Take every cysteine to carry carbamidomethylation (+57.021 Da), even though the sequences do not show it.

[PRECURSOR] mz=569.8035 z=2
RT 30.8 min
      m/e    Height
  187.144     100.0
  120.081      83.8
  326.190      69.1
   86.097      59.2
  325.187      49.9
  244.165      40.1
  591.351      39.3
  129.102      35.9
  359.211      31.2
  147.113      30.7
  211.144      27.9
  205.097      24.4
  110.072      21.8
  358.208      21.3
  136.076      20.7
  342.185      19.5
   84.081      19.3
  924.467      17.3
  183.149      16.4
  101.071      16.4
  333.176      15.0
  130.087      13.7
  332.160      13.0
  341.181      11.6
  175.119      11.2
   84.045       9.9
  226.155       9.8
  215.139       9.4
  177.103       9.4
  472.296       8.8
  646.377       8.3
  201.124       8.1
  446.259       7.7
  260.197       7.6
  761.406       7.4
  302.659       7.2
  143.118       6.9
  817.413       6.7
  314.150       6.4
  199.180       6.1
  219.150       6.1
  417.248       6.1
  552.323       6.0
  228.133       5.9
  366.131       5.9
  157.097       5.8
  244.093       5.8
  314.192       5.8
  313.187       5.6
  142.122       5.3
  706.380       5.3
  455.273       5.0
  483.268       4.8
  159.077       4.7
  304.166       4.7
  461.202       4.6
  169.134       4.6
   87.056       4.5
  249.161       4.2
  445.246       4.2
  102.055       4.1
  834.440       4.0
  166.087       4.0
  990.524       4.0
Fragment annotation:
84.045 → E-18 immonium
84.081 → K-17 immonium
86.097 → L/I immonium
102.055 → E immonium
129.102 → y1-18
130.087 → y1-17
136.076 → Y immonium
147.113 → y1
187.144 → a2
215.139 → b2
333.176 → y3
366.131 → int(YDS)
446.259 → y4
646.377 → y6
761.406 → y7
924.467 → y8
Call: TIYDSLIGEK
Probability: 0.95
Modifications: none
Error: +0.6 ppm
Matched intensity: 35%
Bonds covered: 6 of 9
Protein match: Actin protein 10 (EmuJ_000151250, A0A087VZQ1)
Protein positions: 2-11
Order not fixed by the main ion series: T1-I2, S5-L6, G8-E9
Likely interfering peptide: FGVQDPSFIK (2+, m/z 569.30): b2 205.097, y2 260.197, b3 304.166, y5 591.351, y6 706.380, y7 834.440, y9 990.524

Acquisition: Material from Echinococcus multilocularis was analysed. Experimental condition: material: metacestode vesicle tissue; method: nanoLC C18, Q Exactive, data-dependent label-free. The digesting enzyme was trypsin. The data were collected using HCD fragmentation.